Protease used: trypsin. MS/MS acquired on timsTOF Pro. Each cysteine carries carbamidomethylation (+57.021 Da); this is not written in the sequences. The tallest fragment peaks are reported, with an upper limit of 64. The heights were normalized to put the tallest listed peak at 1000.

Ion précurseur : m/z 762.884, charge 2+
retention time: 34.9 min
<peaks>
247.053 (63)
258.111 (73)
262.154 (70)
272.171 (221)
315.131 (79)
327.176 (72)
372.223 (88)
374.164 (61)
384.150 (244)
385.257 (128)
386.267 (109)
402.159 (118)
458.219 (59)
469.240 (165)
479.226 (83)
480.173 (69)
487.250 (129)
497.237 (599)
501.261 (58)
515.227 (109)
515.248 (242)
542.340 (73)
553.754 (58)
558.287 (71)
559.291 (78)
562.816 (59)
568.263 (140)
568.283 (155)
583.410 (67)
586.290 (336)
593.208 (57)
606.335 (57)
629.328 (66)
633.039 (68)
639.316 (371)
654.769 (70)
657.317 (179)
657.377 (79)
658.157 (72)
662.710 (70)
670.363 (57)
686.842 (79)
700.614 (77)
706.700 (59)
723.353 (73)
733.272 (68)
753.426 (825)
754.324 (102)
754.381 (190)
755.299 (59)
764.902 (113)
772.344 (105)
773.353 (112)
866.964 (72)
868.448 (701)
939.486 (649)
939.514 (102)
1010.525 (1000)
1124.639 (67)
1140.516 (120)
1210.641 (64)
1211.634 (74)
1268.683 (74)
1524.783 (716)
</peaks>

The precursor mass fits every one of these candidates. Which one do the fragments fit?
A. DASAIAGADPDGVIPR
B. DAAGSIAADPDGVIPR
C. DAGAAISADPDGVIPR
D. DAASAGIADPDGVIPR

B, i.e. DAAGSIAADPDGVIPR.

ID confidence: 99%
Peak labels: b3 = 258.111; y2 = 272.171; b4 = 315.131; a5 = 374.164; b5-H2O = 384.150; y3 = 385.257; b5 = 402.159; a6 = 487.250; b6-H2O = 497.237; b6 = 515.248; a7 = 558.287; b7-H2O = 568.263; b7 = 586.290; a8 = 629.328; b8-H2O = 639.316; b8 = 657.317; y7 = 753.426; b9-H2O = 754.324; p-NH3++ = 754.381; b9 = 772.344; y8 = 868.448; y9 = 939.486; y10 = 1010.525; b13 = 1140.516; y12 = 1210.641